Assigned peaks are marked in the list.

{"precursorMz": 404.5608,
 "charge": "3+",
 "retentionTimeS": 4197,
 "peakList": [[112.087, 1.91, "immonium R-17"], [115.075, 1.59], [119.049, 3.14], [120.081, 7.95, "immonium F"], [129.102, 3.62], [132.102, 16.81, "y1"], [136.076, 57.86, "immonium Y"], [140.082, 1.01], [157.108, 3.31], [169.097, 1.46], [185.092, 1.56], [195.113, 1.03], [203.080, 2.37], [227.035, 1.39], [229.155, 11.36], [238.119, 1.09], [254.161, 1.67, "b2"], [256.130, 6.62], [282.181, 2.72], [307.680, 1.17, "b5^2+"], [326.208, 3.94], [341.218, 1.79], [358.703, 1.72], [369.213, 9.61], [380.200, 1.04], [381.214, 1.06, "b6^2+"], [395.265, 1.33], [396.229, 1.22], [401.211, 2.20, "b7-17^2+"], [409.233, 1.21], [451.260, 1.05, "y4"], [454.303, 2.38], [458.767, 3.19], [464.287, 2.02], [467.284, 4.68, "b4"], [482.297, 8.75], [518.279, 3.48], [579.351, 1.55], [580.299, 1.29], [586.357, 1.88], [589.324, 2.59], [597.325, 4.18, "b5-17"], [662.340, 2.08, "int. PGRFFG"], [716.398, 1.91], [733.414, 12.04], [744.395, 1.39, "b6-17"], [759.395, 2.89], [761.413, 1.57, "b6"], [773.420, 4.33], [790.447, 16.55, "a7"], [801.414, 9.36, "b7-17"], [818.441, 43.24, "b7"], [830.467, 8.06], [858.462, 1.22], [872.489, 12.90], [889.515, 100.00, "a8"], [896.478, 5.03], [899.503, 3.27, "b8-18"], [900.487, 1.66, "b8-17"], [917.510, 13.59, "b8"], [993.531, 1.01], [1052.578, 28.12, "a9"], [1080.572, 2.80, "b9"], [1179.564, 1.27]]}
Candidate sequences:
- RPGRFFGVYL (99%)
Modifications: none | Formula: C59H86N16O12 | Theoretical neutral mass: 1210.6611 Da | Error: -0.4 ppm | Bond coverage: 7 of 9 | Organism: Homo sapiens

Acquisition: Sampled organism(s): Homo sapiens. Frozen tumor tissue homogenized in CHAPS lysis buffer; MHC I complexes immunoprecipitated with W6/32 antibody beads, acid-eluted, peptides desalted on C18 stage tips; label-free nanoLC-MS/MS (C18, positive mode) on Q Exactive HF or Orbitrap Exploris 480. Conditions of this sample: material: lung tumor tissue; clinical group: non-small cell lung carcinoma; extract: MHC class I immunoprecipitation (W6/32), eluted peptides. Which protease was used? None; the peptides were measured undigested.